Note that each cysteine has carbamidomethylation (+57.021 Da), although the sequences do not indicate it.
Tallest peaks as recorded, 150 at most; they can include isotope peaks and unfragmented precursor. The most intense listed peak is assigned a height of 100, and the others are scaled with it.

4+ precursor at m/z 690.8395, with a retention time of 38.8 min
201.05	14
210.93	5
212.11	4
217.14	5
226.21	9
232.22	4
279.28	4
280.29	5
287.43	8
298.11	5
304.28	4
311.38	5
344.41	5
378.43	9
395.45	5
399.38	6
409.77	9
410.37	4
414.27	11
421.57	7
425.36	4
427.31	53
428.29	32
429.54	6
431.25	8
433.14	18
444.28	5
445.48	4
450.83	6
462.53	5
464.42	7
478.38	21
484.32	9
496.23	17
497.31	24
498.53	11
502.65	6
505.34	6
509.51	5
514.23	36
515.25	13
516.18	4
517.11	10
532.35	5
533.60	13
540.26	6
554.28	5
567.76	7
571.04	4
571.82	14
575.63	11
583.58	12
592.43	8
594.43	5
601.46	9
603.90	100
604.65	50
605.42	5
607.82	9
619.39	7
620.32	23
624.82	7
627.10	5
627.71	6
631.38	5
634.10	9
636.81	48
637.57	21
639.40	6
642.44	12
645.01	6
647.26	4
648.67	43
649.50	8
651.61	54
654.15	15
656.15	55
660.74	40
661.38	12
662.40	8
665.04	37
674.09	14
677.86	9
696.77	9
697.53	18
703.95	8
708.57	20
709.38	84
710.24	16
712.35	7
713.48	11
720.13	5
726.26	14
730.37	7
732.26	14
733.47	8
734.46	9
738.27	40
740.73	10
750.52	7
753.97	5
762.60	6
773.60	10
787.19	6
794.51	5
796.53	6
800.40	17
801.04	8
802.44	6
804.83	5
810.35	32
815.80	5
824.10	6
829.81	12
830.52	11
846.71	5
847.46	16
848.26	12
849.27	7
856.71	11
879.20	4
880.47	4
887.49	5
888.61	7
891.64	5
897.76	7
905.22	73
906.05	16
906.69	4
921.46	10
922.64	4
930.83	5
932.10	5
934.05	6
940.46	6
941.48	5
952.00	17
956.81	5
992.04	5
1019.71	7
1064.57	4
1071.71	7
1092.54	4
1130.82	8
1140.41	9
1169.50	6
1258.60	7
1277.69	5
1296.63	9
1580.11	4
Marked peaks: 905.22 is y18^2+, 603.90 is y18^3+, 1140.41 is y22^2+, 709.38 is b6, 433.14 is b7^2+ +R, 533.60 is b9^2+ +SL, 620.32 is b11^2+ +SS, 1296.63 is b12 +G, 648.67 is b12^2+, 713.48 is b13^2+ +E, 934.05 is b18^2+, 830.52 is b24^3+, 217.14 is b2-18, 847.46 is b7-18, 710.24 is b6 iso1
Putative peptide: SFSCLNRSLSSGESLPGSPTHSLSPR
Match probability: 98%
Modified residues: only the fixed ones
Molecular formula: C115H186N36O41S
Mass error: -0.3 ppm
Intensity explained: 23%
Bonds covered: 10 of 25

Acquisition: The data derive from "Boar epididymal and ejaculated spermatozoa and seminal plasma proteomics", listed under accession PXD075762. The sample was taken from Sus scrofa domesticus. SDS protein extraction, SDS-PAGE (4-20%) cut into 20 bands, in-gel digestion, C18 zip-tip cleanup; nanoLC (PepMap C18 50 cm, 90 min gradient) on LTQ Orbitrap Velos, positive DDA top-20 CID. The sample: strain: Pietrain; material: epididymal spermatozoa; health: mature fertile; fraction: gel band 15; extract: SDS extraction, SDS-PAGE in-gel tryptic digest. Proteins were digested with trypsin. Instrument = LTQ Orbitrap Velos; fragmentation = CID. Low-resolution MS/MS; allow 0.5 m/z on fragment masses.